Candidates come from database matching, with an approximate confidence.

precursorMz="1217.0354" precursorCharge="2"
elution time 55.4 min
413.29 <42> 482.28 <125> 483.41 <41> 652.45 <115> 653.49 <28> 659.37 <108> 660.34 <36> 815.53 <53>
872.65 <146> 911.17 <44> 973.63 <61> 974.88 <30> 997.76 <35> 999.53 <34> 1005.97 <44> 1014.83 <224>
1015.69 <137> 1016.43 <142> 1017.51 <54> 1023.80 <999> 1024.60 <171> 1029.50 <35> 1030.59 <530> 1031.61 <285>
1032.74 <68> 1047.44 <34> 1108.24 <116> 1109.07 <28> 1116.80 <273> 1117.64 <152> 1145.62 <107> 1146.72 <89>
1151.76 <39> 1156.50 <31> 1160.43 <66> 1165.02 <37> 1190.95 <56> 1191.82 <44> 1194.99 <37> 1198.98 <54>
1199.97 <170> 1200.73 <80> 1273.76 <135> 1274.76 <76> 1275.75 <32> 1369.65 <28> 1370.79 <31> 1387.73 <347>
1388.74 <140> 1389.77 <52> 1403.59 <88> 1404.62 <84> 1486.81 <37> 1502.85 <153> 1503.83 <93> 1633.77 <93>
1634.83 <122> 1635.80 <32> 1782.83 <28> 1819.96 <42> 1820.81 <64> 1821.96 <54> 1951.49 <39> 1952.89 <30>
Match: NSWPEWMDNGADGTGYGIGLHR [0.99]
Modified residues: none | Chemical formula: C106H149N31O34S | Theoretical neutral mass: 2432.0604 Da | Bond coverage: 14 of 21 | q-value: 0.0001 | From protein: Uncharacterized protein (Tb11.01.1600, Q383U6) | Residues: 48-69 | Species: Trypanosoma brucei | Measured neutral mass: 2432.056 Da | Order taken from the database: N1-S2, P4-E5, G10-A11, G17-I18, G19-R22
Peaks accounted for: 482.28 [y(4)]; 652.45 [y(6)]; 815.53 [y(7)]; 872.65 [y(8)]; 973.63 [y(9)]; 1030.59 [y(10)]; 1145.62 [y(11)]; 1273.76 [y(13)]; 1387.73 [y(14)]; 1502.85 [y(15)]; 1633.77 [y(16)]; 1819.96 [y(17)]; 1023.80 [y(19)^2]; 1116.80 [y(20)^2]; 1160.43 [b(9)]; 1403.59 [b(12)]; 1369.65 [y(14)-H2O]; 1370.79 [y(14)-NH3]; 1029.50 [b(8)-NH3]; 1820.81 [b(17)-H2O]; 483.41 [y(4) isotope]; 653.49 [y(6) isotope]; 1031.61 [y(10) isotope]; 1146.72 [y(11) isotope]; 1274.76 [y(13) isotope]; 1388.74 [y(14) isotope]; 1404.62 [b(12) isotope]; 1503.83 [y(15) isotope]; 1821.96 [b(17)-H2O isotope]

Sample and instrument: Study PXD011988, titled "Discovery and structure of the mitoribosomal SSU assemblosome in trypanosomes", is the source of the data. The material is from Trypanosoma brucei brucei TREU927. Digested with trypsin. Run on LTQ Orbitrap Elite. Fragment masses are of low resolution, good to about 0.5 m/z.